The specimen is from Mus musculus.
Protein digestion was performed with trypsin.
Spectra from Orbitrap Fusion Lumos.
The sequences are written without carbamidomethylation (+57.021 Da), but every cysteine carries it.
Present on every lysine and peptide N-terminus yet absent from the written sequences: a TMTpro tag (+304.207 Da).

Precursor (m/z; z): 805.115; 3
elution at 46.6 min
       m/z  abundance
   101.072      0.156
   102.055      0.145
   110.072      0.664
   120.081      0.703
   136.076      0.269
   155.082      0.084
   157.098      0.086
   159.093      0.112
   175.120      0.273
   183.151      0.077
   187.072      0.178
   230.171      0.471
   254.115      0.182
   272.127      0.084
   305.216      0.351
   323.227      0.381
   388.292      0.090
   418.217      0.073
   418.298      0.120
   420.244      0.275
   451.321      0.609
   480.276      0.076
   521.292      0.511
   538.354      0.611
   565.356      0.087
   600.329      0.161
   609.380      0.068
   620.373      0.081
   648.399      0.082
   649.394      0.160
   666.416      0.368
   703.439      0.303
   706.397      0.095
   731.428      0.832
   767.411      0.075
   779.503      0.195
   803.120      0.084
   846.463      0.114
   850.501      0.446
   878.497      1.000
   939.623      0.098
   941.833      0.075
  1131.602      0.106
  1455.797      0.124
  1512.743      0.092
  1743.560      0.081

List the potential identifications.
  DTPLFPSSLGEGEIQSK	almost certain

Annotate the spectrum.
101.07 [immonium Q], 102.06 [immonium E], 120.08 [immonium F], 187.07 [int(GE)], 254.12 [int(PSS-H2O)], 272.13 [int(PSS)], 305.22 [cleaved tag], 420.24 [b1], 451.32 [y1], 521.29 [b2], 538.35 [y2], 600.33 [b3-H2O], 648.40 [y3-H2O], 649.39 [y3-NH3], 666.42 [y3], 703.44 [a4], 731.43 [b4], 779.50 [y4], 850.50 [a5], 878.50 [b5], 1131.60 [b8-H2O]

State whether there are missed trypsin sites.
None present.